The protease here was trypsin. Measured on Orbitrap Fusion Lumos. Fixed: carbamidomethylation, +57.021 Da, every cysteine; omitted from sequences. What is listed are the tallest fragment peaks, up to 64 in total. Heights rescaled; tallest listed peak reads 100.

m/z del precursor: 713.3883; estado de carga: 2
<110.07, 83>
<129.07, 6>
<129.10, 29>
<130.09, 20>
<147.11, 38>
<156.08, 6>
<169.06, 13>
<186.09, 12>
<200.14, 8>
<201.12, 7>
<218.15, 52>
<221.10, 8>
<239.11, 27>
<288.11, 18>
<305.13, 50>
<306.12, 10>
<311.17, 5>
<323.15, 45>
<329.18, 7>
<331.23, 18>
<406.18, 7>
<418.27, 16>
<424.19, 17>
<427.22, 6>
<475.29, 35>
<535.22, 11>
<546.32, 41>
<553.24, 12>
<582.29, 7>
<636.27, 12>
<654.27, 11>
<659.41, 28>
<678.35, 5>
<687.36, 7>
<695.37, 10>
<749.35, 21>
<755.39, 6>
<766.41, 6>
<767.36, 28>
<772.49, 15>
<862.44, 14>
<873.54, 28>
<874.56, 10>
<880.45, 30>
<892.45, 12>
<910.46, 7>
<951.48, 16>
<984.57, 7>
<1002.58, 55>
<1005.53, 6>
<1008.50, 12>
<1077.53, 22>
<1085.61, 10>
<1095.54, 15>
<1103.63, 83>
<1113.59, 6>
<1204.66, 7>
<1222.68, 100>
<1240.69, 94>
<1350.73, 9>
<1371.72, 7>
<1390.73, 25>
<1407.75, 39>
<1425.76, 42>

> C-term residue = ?
K, that is, lysine.

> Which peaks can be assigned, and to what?
110.07  imm(H)
129.07  int. AG
129.10  y1-H2O
130.09  y1-NH3
147.11  y1
169.06  b2-NH3
186.09  b2
200.14  y2-H2O
201.12  y2-NH3
218.15  y2
221.10  int. HT-H2O
239.11  int. HT
305.13  b3-H2O
306.12  b3-NH3
323.15  b3
329.18  int. LAGS
331.23  y3
406.18  b4-H2O
418.27  y4
424.19  b4
475.29  y5
535.22  b5-H2O
546.32  y6
553.24  b5
636.27  b6-H2O
659.41  y7
749.35  b7-H2O
767.36  b7
772.49  y8
862.44  b8-H2O
873.54  y9
880.45  b8
951.48  b9
984.57  y10-H2O
1002.58  y10
1008.50  b10
1077.53  b11-H2O
1085.61  y11-H2O
1095.54  b11
1103.63  y11
1222.68  y12-H2O
1240.69  y12
1350.73  y13-H2O
1425.76  precursor

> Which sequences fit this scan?
GQHTETLLAGSLAK
Confidence in the match: 0.99
Runners-up: none

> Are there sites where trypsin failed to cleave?
No.